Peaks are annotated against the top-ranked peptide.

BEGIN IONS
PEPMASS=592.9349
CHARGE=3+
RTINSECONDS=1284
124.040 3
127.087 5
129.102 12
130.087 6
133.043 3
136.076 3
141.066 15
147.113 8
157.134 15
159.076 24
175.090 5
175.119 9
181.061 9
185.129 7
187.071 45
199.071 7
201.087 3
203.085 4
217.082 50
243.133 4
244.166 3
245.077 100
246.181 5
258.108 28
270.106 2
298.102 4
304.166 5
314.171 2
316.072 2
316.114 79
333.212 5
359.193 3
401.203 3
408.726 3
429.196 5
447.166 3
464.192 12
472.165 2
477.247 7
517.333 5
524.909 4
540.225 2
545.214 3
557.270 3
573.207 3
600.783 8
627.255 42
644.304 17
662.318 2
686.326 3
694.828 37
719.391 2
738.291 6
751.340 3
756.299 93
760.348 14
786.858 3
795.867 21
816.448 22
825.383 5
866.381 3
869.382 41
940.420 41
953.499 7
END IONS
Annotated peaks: 147.113 y1+, 246.181 y2+, 333.212 y3+, 517.333 y5+, 719.391 y7+, 816.448 y8+, 408.726 y8++, 953.499 y9+, 557.270 y10++, 600.783 y11++, 644.304 y12++, 694.828 y13++, 760.348 y14++, 795.867 y15++, 187.071 b2+, 258.108 b3+, 129.102 y1-H2O+, 130.087 y1-NH3+, 751.340 y14-H2O++, 786.858 y15-H2O++, 159.076 a2+, 133.043 imm C(cam)
Ranking:
1) GEAMTSSC[Carbamidomethyl]HPSDALSVK (near certain, 99%)
Modifications: carbamidomethylation on C8 | Elemental formula: C71H117N21O28S2 | Error: +0.6 ppm | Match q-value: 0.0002 | Organism: Psylliodes chrysocephalus
Likely also present: DEAIEYC[Carbamidomethyl]ER [z=2] - 175.119 y1+, 245.077 b2+, 316.114 b3+, 429.196 b4+, 464.192 y3+, 627.255 y4+, 756.299 y5+, 869.382 y6+, 940.420 y7+

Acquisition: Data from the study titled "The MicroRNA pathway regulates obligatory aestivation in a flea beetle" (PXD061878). In terms of species, the sample is from Psylliodes chrysocephalus. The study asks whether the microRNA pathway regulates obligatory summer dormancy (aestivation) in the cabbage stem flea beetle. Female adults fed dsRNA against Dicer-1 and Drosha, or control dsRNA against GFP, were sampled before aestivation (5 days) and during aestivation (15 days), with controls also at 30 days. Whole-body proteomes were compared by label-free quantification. Proteins were proteolysed with trypsin. MS2 spectra: HCD, acquired on Q Exactive.